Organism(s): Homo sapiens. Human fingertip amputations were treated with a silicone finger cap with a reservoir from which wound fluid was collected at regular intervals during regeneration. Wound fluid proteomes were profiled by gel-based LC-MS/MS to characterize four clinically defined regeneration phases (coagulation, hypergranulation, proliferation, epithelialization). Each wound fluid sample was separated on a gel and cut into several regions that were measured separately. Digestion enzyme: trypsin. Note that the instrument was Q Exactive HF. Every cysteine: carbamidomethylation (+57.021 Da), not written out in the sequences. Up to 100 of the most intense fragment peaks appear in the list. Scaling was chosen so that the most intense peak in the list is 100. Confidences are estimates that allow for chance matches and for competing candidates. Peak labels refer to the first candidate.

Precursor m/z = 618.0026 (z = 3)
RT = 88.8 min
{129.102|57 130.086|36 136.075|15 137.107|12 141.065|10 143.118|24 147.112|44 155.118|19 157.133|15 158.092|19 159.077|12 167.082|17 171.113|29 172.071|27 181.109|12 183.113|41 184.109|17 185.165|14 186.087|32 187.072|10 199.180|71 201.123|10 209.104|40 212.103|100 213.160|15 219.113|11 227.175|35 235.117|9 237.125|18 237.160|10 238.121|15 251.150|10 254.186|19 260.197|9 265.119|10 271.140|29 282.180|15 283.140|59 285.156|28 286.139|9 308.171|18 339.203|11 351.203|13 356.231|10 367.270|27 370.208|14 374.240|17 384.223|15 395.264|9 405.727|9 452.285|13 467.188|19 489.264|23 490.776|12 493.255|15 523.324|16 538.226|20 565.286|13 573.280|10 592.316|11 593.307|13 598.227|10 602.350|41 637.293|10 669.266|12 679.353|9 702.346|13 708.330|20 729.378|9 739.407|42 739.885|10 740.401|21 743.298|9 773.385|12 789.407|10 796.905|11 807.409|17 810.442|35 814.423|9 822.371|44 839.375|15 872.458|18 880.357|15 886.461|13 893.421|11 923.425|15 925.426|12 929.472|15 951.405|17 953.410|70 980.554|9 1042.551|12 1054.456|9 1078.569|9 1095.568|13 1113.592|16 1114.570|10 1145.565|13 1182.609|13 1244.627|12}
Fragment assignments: [(129.102, "y_1-H2O"), (130.086, "y_1-NH3"), (147.112, "y_1"), (260.197, "y_2"), (356.231, "y_3-H2O"), (370.208, "y_6²⁺"), (374.240, "y_3"), (490.776, "y_8²⁺"), (602.350, "y_5"), (739.407, "y_6"), (739.885, "b_13²⁺"), (796.905, "b_14²⁺"), (810.442, "y_14-H2O²⁺"), (872.458, "b_8"), (980.554, "y_8"), (1113.592, "b_10")]
Call: [Formyl]-VSKAVEVMIQHVENLK
Chance of being right: 0.25
Not ruled out: VS[Formyl]KAVEVMIQHVENLK (0.10)